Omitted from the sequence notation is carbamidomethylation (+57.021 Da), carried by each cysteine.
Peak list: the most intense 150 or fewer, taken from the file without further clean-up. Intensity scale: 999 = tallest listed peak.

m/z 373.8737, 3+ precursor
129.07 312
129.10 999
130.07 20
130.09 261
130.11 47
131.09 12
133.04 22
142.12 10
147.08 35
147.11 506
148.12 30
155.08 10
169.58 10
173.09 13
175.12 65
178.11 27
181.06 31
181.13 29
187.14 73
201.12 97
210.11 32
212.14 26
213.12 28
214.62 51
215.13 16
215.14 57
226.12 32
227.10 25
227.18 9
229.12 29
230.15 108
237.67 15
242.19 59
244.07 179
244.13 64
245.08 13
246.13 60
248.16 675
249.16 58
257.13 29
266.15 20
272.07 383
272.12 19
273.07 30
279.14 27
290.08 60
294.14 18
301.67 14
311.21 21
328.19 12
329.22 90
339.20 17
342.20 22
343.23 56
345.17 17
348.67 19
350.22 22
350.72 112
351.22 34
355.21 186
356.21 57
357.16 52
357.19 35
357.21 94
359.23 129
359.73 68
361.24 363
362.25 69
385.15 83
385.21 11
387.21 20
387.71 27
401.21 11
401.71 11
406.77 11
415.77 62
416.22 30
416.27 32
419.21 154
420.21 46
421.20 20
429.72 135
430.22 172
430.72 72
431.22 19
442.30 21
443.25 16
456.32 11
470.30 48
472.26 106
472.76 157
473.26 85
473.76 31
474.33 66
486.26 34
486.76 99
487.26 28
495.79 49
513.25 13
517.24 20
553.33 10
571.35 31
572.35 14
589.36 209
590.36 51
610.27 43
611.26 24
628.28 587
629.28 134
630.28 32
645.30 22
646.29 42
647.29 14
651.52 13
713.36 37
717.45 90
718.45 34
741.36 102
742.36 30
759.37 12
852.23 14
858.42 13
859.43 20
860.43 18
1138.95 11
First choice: ECIKDILTK
P(correct): 99%
Elemental formula: C48H86N12O16S; Intensity explained: 67%; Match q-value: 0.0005; Taxon: Homo sapiens; Stretches of unproven order: none
Annotated peaks: 129.10 is y1-H2O+, 130.09 is y1-NH3+, 130.11 is y1-H2O+ isotope, 131.09 is y1-NH3+ isotope, 133.04 is imm(C(cam)), 147.11 is y1+, 148.12 is y1+ isotope, 181.13 is y3++, 187.14 is int. LT-CO, 201.12 is int. DI-CO, 215.14 is int. LT, 227.18 is int. IL, 229.12 is int. DI, 230.15 is y2-H2O+, 237.67 is y4++, 242.19 is int. IK, 244.13 is int. KD, 248.16 is y2+, 249.16 is y2+ isotope, 257.13 is b4-H2O++, 272.07 is b2-H2O+, 273.07 is b2-H2O+ isotope, 290.08 is b2+, 342.20 is int. DIL, 343.23 is y3-H2O+, 350.22 is y6-H2O++, 350.72 is y6-NH3++, 351.22 is y6-NH3++ isotope, 357.21 is int. IKD, 359.23 is y6++, 359.73 is y6++ isotope, 361.24 is y3+, 362.25 is y3+ isotope, 385.15 is b3-H2O+, 406.77 is y7-H2O++, 415.77 is y7++, 416.27 is y7++ isotope, 443.25 is int. DILT, 456.32 is y4-H2O+, 470.30 is int. IKDI, 474.33 is y4+, 495.79 is y8++, 513.25 is b4-H2O+, 517.24 is int. CIKD, 571.35 is y5-H2O+, 572.35 is y5-H2O+ isotope, 589.36 is y5+, 590.36 is y5+ isotope, 628.28 is b5-H2O+, 629.28 is b5-H2O+ isotope, 646.29 is b5+, 647.29 is b5+ isotope, 717.45 is y6+, 718.45 is y6+ isotope, 741.36 is b6-H2O+, 742.36 is b6-H2O+ isotope, 759.37 is b6+

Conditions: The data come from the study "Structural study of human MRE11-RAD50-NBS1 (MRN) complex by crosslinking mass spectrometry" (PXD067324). Species: Homo sapiens. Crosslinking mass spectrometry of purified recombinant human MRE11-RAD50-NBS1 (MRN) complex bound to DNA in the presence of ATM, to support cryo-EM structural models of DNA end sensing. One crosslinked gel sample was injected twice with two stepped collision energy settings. Sample details: material: purified recombinant MRN complex with ATM and DNA; strain: Expi293F (expression host); treatment: BS3 crosslinking with 80 bp dsDNA, ATP and ATM; extract: in-gel trypsin digest. The digesting enzyme was trypsin. Tandem mass spectra were obtained on Orbitrap Exploris 480. Charge deconvolution was applied to those fragments whose charge was readable.